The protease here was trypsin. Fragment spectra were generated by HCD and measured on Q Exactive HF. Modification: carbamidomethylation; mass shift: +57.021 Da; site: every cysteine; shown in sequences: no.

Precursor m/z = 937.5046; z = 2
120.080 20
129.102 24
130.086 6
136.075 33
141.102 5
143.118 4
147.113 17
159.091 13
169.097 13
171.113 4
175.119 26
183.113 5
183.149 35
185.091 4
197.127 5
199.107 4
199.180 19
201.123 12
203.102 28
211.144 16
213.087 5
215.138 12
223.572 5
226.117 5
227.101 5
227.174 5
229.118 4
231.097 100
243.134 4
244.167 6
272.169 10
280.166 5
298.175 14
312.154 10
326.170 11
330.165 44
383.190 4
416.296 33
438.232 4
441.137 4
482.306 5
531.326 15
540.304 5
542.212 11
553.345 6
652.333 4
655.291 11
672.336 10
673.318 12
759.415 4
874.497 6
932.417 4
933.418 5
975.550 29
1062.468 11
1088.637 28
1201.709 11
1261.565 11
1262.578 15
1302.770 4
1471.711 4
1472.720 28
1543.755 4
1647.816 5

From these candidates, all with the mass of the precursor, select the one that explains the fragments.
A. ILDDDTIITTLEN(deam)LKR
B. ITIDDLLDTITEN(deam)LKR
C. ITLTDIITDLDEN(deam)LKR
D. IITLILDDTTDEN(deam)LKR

ILDDDTIITTLEN(deam)LKR (A).

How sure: very high
Annotated peaks:
ion	m/z
y1	175.119
a2	199.180
b2	227.174
internal DTI-H2O	312.154
internal DTI	330.165
y3	416.296
y4	531.326
b6-H2O	655.291
y7	874.497
y8	975.550
y9	1088.637
y10	1201.709
y11	1302.770
y14	1647.816